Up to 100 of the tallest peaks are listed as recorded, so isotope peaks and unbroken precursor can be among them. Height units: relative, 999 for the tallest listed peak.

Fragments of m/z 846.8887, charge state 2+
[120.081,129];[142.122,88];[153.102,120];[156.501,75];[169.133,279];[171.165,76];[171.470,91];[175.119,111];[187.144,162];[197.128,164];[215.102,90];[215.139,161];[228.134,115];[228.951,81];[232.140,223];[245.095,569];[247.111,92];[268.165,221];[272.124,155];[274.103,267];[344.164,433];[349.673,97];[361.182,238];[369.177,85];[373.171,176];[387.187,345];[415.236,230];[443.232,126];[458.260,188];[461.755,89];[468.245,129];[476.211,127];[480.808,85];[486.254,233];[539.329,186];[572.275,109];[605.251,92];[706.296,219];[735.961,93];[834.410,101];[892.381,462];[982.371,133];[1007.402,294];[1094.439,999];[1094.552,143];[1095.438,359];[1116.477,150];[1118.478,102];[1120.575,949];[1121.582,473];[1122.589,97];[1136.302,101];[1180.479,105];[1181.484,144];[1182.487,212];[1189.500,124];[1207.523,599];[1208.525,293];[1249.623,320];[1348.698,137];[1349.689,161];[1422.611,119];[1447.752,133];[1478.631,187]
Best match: LTGDVLSDWTEDEGR, near certain, 99%
Elemental formula: C71H109N19O29
Precursor mass error: -0.6 ppm
Bond coverage: 12 of 14
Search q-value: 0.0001
Protein match: Aspartate dehydrogenase domain-containing protein (aspdh, A0A671VRU8)
Species: Sparus aurata
Precursor neutral mass: 1691.763 Da
Residues whose order the peaks leave open: L1-T2, G3-D4
Ion assignments: 175.119 [y1] | 187.144 [a2] | 197.128 [b2-H2O] | 215.102 [internal-DV] | 215.139 [b2] | 232.140 [y2] | 272.124 [internal-GDV] | 274.103 [internal-TGD] | 361.182 [y3] | 369.177 [b4-H2O] | 373.171 [internal-TGDV] | 387.187 [b4] | 458.260 [a5] | 468.245 [b5-H2O] | 476.211 [y4] | 486.254 [b5] | 605.251 [y5] | 706.296 [y6] | 892.381 [y7] | 1007.402 [y8] | 1094.439 [y9] | 1095.438 [y9 13C] | 1189.500 [y10-H2O] | 1207.523 [y10] | 1208.525 [y10 13C] | 1478.631 [y13]

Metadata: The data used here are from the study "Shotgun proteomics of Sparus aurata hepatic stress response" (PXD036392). The sample under study is from Sparus aurata. Sample conditions: material: liver; trial: overcrowding; time: 54 days. Cleavage enzyme: trypsin. Spectrometer: Q Exactive.